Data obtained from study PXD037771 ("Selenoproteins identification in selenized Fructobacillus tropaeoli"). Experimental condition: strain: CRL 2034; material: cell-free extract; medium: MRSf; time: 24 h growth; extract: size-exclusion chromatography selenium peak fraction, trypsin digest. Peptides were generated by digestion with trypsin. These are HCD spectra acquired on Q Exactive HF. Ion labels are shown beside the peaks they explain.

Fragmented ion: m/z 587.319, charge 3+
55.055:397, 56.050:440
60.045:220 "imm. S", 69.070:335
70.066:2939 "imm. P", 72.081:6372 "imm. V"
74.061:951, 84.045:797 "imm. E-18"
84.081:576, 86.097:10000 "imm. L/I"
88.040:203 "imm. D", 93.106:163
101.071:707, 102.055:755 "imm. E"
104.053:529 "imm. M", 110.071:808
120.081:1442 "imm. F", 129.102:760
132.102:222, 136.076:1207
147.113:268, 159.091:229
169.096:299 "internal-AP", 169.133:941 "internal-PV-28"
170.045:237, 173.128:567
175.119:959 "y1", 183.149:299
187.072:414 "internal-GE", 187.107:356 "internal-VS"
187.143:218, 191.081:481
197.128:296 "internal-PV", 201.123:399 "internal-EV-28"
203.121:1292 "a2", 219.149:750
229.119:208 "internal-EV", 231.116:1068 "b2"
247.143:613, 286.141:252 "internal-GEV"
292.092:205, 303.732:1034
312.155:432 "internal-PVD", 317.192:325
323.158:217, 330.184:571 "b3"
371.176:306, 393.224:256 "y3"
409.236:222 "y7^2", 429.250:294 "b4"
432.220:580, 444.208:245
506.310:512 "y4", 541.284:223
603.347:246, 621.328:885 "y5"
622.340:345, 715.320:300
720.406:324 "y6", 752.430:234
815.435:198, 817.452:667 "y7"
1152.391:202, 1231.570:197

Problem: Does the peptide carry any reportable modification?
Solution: Nope.

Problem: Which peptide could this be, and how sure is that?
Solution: MVVVSAGEVAPVDIFAR
Confidence: 0.99
Other possibilities: none found

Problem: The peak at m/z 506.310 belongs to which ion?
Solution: m/z 506.310 represents y4, namely the last 4 residues (IFAR), charge 1+.

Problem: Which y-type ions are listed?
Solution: y1, y3, y4, y5, y6 and y7.